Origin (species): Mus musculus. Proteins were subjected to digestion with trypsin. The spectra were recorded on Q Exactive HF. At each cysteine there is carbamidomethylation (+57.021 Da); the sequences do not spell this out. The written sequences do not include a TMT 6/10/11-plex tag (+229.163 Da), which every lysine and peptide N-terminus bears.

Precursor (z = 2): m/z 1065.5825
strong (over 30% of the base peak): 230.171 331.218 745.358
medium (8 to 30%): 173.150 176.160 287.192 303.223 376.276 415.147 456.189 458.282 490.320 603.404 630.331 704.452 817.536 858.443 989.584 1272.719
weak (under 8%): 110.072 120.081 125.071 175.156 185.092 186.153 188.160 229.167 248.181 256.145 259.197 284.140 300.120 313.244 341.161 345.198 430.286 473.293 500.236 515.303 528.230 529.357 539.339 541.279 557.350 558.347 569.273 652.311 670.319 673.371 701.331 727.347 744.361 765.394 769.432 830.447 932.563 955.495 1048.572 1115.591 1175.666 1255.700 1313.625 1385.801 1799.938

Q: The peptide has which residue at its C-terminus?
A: K, that is, lysine.

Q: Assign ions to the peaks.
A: internal-PS 185.09, tag ion 230.17, internal-PW-CO 256.15, internal-PW 284.14, internal-PSD 300.12, a1 303.22, b1 331.22, internal-PWG 341.16, y1 376.28, internal-PSDD 415.15, internal-PWGD 456.19, y2-NH3 473.29, y2 490.32, b3 515.30, internal-PSDDL 528.23, internal-PWGDL 569.27, y3 603.40, b4 630.33, internal-PWGDLT 670.32, y4 704.45, b5-H2O 727.35, b5 745.36, y5 817.54, a6 830.45, b6 858.44, y6 932.56, b7 955.50, y7 989.58, y8 1175.67, y9-NH3 1255.70, y9 1272.72, b10 1313.63, y10 1385.80, y14 1799.94

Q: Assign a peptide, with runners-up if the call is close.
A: TPSDDLPWGDLTLNK (prob. 99%)

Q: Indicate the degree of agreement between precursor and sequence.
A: Calculated m/z 1065.5778 implies an error of +4.4 ppm.